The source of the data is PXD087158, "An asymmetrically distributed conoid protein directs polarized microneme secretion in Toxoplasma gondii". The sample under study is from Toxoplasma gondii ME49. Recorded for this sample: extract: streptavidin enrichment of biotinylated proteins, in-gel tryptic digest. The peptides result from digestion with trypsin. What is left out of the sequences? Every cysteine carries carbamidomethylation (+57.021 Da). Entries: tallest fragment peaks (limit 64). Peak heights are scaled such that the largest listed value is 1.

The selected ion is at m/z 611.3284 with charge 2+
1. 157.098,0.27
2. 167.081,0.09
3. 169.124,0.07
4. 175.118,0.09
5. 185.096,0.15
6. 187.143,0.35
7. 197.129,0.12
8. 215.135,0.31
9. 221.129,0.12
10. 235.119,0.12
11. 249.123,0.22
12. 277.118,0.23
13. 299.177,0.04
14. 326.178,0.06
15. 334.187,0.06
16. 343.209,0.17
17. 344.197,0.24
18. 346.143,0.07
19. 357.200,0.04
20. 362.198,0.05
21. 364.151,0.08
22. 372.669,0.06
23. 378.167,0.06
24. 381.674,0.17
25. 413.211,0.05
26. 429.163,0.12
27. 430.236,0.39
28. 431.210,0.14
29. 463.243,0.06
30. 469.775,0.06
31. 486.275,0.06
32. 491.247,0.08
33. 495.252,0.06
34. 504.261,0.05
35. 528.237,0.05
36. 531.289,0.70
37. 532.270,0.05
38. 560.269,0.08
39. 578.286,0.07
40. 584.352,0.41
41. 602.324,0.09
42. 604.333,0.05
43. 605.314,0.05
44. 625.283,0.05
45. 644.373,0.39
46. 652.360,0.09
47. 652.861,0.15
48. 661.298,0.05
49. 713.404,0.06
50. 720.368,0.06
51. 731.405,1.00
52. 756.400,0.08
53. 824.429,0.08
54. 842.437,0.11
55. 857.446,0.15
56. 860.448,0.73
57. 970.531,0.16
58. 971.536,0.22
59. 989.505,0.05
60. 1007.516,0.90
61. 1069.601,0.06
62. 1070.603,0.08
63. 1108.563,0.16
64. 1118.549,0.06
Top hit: LTFESLTSPAR, 0.99
Mods: none; Formula: C54H88N14O18; Calculated mass: 1220.6401 Da; Precursor error: +1.8 ppm; Explained intensity: 63%; Bonds covered: 9 of 10; Protein: WW domain protein (TGME49_306220, A0A125YQ80); Position in protein: 503-513; Species: Toxoplasma gondii; Observed mass: 1220.642 Da; Residues whose order the peaks leave open: P9-A10
Peaks accounted for: 175.12 y1, 187.14 a2, 197.13 b2-18, 221.13 internal TF-28, 249.12 internal TF, 277.12 internal FE, 343.21 y3, 344.20 b3-18, 357.20 y7-18^2, 364.15 internal FES, 378.17 internal TFE, 413.21 y4-17, 430.24 y4, 491.25 b4, 495.25 y9-18^2, 504.26 y9^2, 531.29 y5, 560.27 b5-18, 578.29 b5, 602.32 parent-18^2, 644.37 y6, 731.41 y7, 842.44 y8-18, 860.45 y8, 989.51 y9-18, 1007.52 y9, 1108.56 y10